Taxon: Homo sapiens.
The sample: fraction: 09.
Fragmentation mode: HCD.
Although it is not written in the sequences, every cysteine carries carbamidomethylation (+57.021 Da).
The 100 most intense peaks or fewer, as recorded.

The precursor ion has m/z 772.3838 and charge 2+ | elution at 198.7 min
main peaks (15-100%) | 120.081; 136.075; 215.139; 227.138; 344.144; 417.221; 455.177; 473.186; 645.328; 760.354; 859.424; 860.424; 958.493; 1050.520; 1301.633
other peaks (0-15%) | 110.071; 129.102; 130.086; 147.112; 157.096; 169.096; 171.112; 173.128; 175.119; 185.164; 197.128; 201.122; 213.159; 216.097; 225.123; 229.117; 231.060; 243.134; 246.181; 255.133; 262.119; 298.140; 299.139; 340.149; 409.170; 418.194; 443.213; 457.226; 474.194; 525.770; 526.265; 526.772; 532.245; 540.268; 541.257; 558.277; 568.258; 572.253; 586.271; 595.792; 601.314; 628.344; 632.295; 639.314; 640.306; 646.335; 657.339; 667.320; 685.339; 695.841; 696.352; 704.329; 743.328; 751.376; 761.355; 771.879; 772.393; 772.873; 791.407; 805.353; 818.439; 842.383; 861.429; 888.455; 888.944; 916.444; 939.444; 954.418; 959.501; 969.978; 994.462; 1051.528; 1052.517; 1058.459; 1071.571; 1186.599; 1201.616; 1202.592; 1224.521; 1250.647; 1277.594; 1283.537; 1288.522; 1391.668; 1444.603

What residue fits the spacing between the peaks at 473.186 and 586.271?
It works out to 113.085, which fits leucine or isoleucine (L/I) (residue mass 113.084).

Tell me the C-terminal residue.
R, that is, arginine.

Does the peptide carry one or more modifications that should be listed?
No modification to report.

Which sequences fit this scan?
ELDDLVVDLDNQR
Confidence in the match: 99%

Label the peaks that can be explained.
175.119 -> y1; 417.221 -> y3; 532.245 -> y4; 645.328 -> y5; 760.354 -> y6; 859.424 -> y7; 958.493 -> y8; 1071.571 -> y9; 1186.599 -> y10; 1301.633 -> y11; 243.134 -> b2; 473.186 -> b4; 586.271 -> b5; 685.339 -> b6; 743.328 -> y6-NH3; 225.123 -> b2-H2O; 340.149 -> b3-H2O; 455.177 -> b4-H2O; 568.258 -> b5-H2O; 667.320 -> b6-H2O; 215.139 -> a2; 558.277 -> a5; 657.339 -> a6; 185.164 -> int LV-CO; 201.122 -> int LD-CO; 213.159 -> int LV; 229.117 -> int LD; 231.060 -> int DD; 344.144 -> int LDD; 443.213 -> int DDLV; 457.226 -> int LDDL; 474.194 -> b4 13C; 646.335 -> y5 13C; 761.355 -> y6 13C; 860.424 -> y7 13C; 861.429 -> y7 13C2; 959.501 -> y8 13C

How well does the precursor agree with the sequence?
Calculation gives m/z 772.3836, hence an error of +0.3 ppm.

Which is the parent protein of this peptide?
Myosin-11 (MYH11, P35749), residues 1428 to 1440.

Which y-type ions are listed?
y1, y3, y4, y5, y6, y7, y8, y9, y10 and y11.